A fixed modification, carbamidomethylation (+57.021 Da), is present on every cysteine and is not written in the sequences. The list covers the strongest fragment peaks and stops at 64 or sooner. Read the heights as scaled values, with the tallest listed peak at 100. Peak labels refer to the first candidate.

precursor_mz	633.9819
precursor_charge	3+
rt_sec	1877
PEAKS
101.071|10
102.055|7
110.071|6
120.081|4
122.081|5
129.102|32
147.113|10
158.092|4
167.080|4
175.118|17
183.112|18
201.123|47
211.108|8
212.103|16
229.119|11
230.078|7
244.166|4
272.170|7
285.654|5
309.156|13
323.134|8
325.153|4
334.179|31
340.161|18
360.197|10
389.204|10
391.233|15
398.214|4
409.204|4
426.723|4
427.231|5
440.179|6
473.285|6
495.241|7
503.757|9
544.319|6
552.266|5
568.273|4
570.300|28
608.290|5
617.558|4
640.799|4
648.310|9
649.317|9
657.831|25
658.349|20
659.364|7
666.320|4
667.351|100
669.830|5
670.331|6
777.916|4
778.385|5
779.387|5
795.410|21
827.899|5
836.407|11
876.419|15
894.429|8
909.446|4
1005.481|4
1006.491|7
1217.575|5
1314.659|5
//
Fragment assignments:
175.12,y1 +R
272.17,y2 +P
570.30,y5 +PSN
285.65,y5 2+
667.35,y6 +P
334.18,y6 2+
795.41,y7 +Q
398.21,y7 2+
909.45,y8 +N
1006.49,y9 +P
503.76,y9 2+
1314.66,y12 +PPN
657.83,y12 2+
779.39,y14 2+ +DK
836.41,y15 2+ +N
229.12,b2 +EV
894.43,b8
158.09,y1-NH3
778.39,y7-NH3
389.20,y7-H2O 2+
495.24,y9-NH3 2+
552.27,y10-NH3 2+
649.32,y12-NH3 2+
827.90,y15-NH3 2+
211.11,b2-H2O
325.15,b3-H2O
440.18,b4-H2O
568.27,b5-H2O
666.32,b6-NH3
876.42,b8-H2O
608.29,b11-H2O 2+
102.06,a1
201.12,a2
212.10,PN internal
230.08,ND internal
309.16,PPN internal
340.16,PNQ internal
648.31,PPNPNQ internal
101.07,immonium Q
Possible sequences:
* EVNDKPPNPNQPPSNPR [99%]
Modified residues: none
Monoisotopic mass: 1898.9235 Da
Precursor error: +0.2 ppm
Intensity explained: 72%
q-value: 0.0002
From protein: Peroxisomal membrane protein PEX14 (Mp_7g18230, A0AAF6C111)
Location: 370-386
Species: Marchantia polymorpha
Measured neutral mass: 1898.924 Da

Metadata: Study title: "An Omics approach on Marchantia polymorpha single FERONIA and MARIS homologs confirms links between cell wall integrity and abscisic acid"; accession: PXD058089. The sample derives from Marchantia polymorpha. Experimental condition: run type: fraction series; material: thallus with rhizoids; pooled conditions: Tak-1, Tak-2, Mpfer-1, Mpmri-1; extract: strong cation exchange fractionation; fraction: SCX fraction 6. Digestion: trypsin. Instrument used: Q Exactive Plus. Fragmentation used: HCD.